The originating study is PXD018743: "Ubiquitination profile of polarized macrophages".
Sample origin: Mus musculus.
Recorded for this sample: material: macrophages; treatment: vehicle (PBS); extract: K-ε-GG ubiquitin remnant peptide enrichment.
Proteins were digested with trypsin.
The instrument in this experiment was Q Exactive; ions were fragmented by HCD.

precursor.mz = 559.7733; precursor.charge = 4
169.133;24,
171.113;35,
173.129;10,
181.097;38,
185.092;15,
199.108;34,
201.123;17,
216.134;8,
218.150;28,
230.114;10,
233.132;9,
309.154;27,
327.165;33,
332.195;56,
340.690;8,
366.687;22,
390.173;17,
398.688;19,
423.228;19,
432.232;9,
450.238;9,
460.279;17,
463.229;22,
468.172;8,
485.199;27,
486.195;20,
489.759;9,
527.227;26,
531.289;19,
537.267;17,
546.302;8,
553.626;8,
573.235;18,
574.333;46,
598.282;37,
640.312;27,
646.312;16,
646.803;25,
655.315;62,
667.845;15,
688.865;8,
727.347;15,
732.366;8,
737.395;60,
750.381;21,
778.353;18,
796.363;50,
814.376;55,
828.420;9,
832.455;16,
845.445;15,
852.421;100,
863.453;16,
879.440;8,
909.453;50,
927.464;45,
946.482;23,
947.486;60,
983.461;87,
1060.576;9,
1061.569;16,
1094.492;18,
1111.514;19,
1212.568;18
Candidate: M[Oxidation]LEHLSSLPTQMDYK[GG]GQK 99%
PTMs: oxidation on M1 and a diglycine remnant of ubiquitin on K15
Molecular formula: C95H154N26O32S2
Theoretical neutral mass: 2235.0664 Da
Share of listed intensity explained: 70%
Cleavages seen: 13 of 17
Protein's organism: Mus musculus
Measured neutral mass: 2235.064 Da
Fragment ions:
169.133;24 [?],
171.113;35 [internal PT-CO],
173.129;10 [internal LS-CO],
181.097;38 [internal PT-H2O],
185.092;15 [?],
199.108;34 [internal PT],
201.123;17 [internal LS],
216.134;8 [?],
218.150;28 [?],
230.114;10 [internal TQ],
233.132;9 [a(2)],
309.154;27 [internal PTQ-H2O],
327.165;33 [internal PTQ],
332.195;56 [y(3)],
340.690;8 [?],
366.687;22 [?],
390.173;17 [b(3)],
398.688;19 [b(7)-H2O^2],
423.228;19 [?],
432.232;9 [?],
450.238;9 [?],
460.279;17 [?],
463.229;22 [b(4)-CH4SO],
468.172;8 [?],
485.199;27 [?],
486.195;20 [?],
489.759;9 [?],
527.227;26 [b(4)],
531.289;19 [?],
537.267;17 [?],
546.302;8 [?],
553.626;8 [?],
573.235;18 [internal PTQMD],
574.333;46 [y(4)],
598.282;37 [y(9)-NH3^2],
640.312;27 [b(5)],
646.312;16 [y(10)-H2O^2],
646.803;25 [y(10)-NH3^2],
655.315;62 [y(10)^2],
667.845;15 [?],
688.865;8 [?],
727.347;15 [b(6)],
732.366;8 [?],
737.395;60 [y(5)],
750.381;21 [b(7)-CH4SO],
778.353;18 [?],
796.363;50 [b(7)-H2O],
814.376;55 [b(7)],
828.420;9 [?],
832.455;16 [?],
845.445;15 [?],
852.421;100 [y(6)],
863.453;16 [?],
879.440;8 [?],
909.453;50 [b(8)-H2O],
927.464;45 [b(8)],
946.482;23 [?],
947.486;60 [?],
983.461;87 [y(7)],
1060.576;9 [?],
1061.569;16 [b(10)-CH4SO],
1094.492;18 [y(8)-NH3],
1111.514;19 [y(8)],
1212.568;18 [y(9)]